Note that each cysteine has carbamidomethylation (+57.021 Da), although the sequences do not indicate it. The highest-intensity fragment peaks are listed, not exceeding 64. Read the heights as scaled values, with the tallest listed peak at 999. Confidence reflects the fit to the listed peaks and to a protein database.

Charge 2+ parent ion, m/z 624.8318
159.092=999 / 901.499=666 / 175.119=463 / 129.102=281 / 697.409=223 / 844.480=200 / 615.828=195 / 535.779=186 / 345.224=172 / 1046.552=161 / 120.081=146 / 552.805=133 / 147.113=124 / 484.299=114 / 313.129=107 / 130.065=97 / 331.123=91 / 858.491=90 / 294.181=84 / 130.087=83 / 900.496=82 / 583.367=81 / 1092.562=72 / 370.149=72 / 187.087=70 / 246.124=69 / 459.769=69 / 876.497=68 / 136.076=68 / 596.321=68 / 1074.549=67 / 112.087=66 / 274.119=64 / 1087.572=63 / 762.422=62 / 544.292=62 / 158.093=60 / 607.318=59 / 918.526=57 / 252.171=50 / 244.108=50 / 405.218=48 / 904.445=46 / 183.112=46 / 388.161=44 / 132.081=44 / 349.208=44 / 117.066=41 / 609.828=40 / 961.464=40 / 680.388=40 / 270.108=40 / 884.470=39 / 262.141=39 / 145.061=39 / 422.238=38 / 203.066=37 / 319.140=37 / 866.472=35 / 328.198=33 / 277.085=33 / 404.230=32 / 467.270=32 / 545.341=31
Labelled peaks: 159.092 = Imm-W, 901.499 = y8-NH3, 175.119 = y1, 697.409 = y6-NH3, 844.480 = y7-NH3, 615.828 = p-H2O²⁺, 345.224 = y3, 1046.552 = a10, 120.081 = Imm-F, 552.805 = y9²⁺, 484.299 = y4-NH3, 313.129 = b3-H2O, 583.367 = y5-NH3, 370.149 = b4-H2O, 246.124 = int. SW-CO, 459.769 = y8²⁺, 596.321 = y10²⁺, 1074.549 = b10, 112.087 = Imm-R-NH3, 274.119 = int. SW, 1087.572 = y9-NH3, 544.292 = y9-NH3²⁺, 158.093 = y1-NH3, 918.526 = y8, 244.108 = int. WG, 904.445 = b8, 388.161 = b4, 349.208 = y6-NH3²⁺, 117.066 = a2, 961.464 = b9, 145.061 = b2, 319.140 = int. GFN, 328.198 = y3-NH3
Sequence: GSWGFNVRGLR, near certain
Modified residues: none
Molecular formula: C56H85N19O14
Matched intensity: 69%
Bond coverage: 7 of 10
Residues the ladder does not order: F5-R8

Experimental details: The method of fragmentation was HCD. Sample: chemically synthesised peptides.